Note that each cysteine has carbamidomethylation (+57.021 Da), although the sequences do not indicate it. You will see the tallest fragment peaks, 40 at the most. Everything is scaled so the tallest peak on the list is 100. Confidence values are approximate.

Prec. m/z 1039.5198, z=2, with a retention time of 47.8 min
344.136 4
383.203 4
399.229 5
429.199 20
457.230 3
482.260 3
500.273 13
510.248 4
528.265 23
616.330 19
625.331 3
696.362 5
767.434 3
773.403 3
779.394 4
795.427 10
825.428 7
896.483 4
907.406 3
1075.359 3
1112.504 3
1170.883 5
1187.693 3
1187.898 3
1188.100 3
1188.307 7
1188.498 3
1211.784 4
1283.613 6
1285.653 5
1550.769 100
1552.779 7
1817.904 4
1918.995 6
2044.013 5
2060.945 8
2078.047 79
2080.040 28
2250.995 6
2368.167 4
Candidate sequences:
#1 ALEDVPGITAGFQYPVNMR (90%)
Elemental formula: C93H144N24O28S
Error: -2.5 ppm
Share of listed intensity explained: 69%
Bonds covered: 7 of 18
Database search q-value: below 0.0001
Source protein: Cobalt-zinc-cadmium resistance protein CzcA (SAMN05444388_1253, A0A1M6Y2J2)
Protein's organism: Flavobacterium johnsoniae
Observed mass: 2077.025 Da
Residues the ladder does not order: A1-D4, G7-I8, A10-Q13, P15-R19
Fragment matches: y14 (1550.769), prec (2078.047), b5 (528.265), b4 (429.199), y5 (616.330), a5 (500.273), b8 (795.427), y15^2+ (825.428), y11 (1283.613), b9 (896.483), b5-H2O (510.248), y6 (779.394), b6 (625.331), internal LEDV (457.230), a8 (767.434)

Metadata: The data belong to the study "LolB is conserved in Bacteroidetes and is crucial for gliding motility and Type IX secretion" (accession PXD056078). The sample analysed here came from Flavobacterium johnsoniae. The proteins underwent trypsin digestion. MS instrument: timsTOF Pro.